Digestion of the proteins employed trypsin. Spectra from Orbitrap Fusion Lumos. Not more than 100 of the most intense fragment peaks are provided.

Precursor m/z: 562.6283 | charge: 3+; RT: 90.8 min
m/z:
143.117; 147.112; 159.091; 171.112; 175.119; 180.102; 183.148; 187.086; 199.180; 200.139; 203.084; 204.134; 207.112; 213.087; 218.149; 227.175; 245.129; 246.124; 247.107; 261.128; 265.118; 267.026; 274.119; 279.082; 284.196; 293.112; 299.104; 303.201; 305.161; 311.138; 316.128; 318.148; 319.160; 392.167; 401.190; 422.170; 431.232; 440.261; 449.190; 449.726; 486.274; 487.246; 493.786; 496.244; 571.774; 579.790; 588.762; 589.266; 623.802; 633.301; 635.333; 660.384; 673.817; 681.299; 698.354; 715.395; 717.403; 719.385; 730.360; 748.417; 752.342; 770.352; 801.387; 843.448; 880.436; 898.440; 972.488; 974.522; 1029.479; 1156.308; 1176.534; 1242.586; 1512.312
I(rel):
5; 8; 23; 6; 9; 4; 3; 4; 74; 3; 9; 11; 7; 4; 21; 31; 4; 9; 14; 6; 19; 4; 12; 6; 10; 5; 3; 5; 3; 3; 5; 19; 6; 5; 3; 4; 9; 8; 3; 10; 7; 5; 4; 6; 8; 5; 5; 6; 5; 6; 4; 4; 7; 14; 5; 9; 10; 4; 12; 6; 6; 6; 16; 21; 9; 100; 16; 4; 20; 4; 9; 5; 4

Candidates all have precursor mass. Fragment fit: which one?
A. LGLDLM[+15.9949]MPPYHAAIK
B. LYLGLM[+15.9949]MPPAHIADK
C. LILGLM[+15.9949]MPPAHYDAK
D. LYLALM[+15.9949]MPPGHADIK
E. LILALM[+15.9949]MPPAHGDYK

C, sequence LILGLM[+15.9949]MPPAHYDAK. Counting the matched b and y ions gives 3 for A, 1 for B, 14 for C, 1 for D and 4 for E.

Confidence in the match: 95%
Assigned peaks: y1 (147.112), y2 (218.149), y4 (496.244), y5 (633.301), y7 (801.387), y7(2+) (401.190), y8 (898.440), y8(2+) (449.726), y9 (1029.479), y10 (1176.534), y10(2+) (588.762), y12(2+) (673.817), y13(2+) (730.360), b2 (227.175), y2-H2O (200.139), y8-H2O (880.436), y13-CH4SO(2+) (698.354), a2 (199.180), internal LG-CO (143.117), internal LG (171.112), internal LM[+15.9949] (261.128), internal M[+15.9949]M (279.082), internal ILG (284.196), internal GLM[+15.9949] (318.148), internal LM[+15.9949]M (392.167), internal LGLM[+15.9949] (431.232), internal GLM[+15.9949]M (449.190), internal PPAHYD (681.299), y10(2+) iso1 (589.266)